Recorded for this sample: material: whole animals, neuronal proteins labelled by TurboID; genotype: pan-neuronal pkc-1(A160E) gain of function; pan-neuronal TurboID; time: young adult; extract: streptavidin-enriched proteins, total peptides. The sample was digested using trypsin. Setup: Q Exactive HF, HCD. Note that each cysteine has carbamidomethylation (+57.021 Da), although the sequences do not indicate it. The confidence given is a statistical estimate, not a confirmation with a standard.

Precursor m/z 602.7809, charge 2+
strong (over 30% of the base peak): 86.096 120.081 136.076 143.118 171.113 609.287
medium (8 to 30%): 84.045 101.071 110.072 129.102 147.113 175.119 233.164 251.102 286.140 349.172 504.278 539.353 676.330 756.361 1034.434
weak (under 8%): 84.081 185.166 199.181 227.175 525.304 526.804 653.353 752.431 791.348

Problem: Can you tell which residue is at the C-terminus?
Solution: Lysine, i.e. K.

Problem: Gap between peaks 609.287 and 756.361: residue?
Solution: Observed difference: 147.074. Matching residue: phenylalanine (F). Residue mass: 147.068.

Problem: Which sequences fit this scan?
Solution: GIDYFPYSDK
Posterior probability: 0.99

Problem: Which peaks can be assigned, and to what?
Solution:
- y1, 147.113
- y3, 349.172
- y5, 609.287
- y6, 756.361
- b2, 171.113
- b3, 286.140
- y1-H2O, 129.102
- a2, 143.118
- internal-YS, 251.102
- K-NH3 immonium, 84.081
- L/I immonium, 86.096
- F immonium, 120.081
- Y immonium, 136.076